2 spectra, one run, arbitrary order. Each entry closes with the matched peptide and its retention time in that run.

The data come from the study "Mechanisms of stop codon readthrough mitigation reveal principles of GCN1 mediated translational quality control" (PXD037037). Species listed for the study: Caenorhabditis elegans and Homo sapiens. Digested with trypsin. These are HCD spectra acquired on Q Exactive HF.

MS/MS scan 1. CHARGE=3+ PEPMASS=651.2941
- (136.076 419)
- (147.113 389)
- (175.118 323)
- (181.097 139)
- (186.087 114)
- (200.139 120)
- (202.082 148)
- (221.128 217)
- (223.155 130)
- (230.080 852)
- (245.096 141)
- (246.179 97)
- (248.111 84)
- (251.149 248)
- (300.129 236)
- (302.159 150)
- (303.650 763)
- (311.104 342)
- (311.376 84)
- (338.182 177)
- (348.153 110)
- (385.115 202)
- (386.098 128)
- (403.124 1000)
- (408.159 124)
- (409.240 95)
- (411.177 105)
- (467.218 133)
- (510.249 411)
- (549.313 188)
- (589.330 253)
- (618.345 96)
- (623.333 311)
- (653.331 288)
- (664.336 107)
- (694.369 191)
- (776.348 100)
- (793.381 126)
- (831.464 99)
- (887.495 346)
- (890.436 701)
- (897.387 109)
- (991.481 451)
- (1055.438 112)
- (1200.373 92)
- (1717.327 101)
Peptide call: HLC[Carbamidomethyl]VLASNC[Carbamidomethyl]DEPM[Oxidation]YVK
Reliability: almost certain
Annotated peaks: 136.076: Imm-Y; 147.113: y1; 223.155: a2; 246.179: y2; 251.149: b2; 408.159: internal PM[Oxidation]Y; 409.240: y3; 411.177: b3; 510.249: b4; 589.330: y5-64; 623.333: b5; 653.331: y5; 694.369: b6; 897.387: y7
RT: 54.2 min

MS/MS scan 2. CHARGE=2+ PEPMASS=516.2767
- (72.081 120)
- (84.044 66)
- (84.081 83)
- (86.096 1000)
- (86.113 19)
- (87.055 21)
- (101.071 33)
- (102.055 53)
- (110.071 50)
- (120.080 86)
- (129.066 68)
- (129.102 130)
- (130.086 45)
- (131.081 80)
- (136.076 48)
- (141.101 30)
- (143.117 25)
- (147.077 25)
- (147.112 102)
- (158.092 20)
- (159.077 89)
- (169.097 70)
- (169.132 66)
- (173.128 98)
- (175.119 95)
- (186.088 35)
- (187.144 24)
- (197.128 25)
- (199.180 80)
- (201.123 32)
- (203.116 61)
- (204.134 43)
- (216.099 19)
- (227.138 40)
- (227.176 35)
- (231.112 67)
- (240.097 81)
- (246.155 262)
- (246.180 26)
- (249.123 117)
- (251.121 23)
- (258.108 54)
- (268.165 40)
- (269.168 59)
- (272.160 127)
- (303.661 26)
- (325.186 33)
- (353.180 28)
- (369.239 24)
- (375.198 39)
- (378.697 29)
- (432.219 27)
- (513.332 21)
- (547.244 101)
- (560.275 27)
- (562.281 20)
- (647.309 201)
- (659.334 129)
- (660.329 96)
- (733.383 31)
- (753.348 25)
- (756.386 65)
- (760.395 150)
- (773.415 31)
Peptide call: SAILSQADAR
Reliability: almost certain
Annotated peaks: 84.044: Imm-Q-17; 86.096: Imm-L/I; 101.071: Imm-Q; 131.081: a2; 158.092: y1-17; 159.077: b2; 173.128: internal LS-28; 175.119: y1; 199.180: internal IL-28; 201.123: internal LS; 216.099: internal SQ; 227.176: internal IL; 246.155: y2; 258.108: internal ADA; 272.160: b3; 432.219: y4; 560.275: y5; 647.309: y6; 760.395: y7
RT: 32.1 min